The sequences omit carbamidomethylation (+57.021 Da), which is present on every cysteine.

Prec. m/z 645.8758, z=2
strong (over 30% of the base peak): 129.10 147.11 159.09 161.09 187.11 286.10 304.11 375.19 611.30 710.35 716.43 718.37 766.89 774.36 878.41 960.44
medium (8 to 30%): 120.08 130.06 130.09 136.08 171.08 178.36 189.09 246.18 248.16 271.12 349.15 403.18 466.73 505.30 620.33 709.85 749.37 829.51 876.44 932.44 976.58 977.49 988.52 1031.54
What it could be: {"VSQFLVQTGIAK": 0.90}
Chemical formula: C59H99N15O17
Mass error: +2.1 ppm
From protein: AT5g54940/MBG8_21 (MBG8.21, Q9FFT6)
Location: 92-103
Observed mass: 1289.737 Da
Peak annotations: 147.11 is y1 | 716.43 is y7 | 829.51 is y8 | 976.58 is y9 | 187.11 is b2 | 129.10 is y1-H2O | 130.09 is y1-NH3 | 120.08 is imm(F)
Likely interfering peptide: MRPPEYWVEEDGSITK (3+, m/z 646.31): 248.16 is y2 | 505.30 is y5 | 611.30 is b5 | 620.33 is y6 | 749.37 is y7 | 774.36 is b6 | 878.41 is y8 | 960.44 is b7

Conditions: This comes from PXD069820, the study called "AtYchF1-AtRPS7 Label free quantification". Source species: Arabidopsis thaliana. Sample conditions: material: whole seedlings; time: 11 days old. Digested with trypsin. How were the spectra acquired? On Orbitrap Fusion Lumos, using HCD.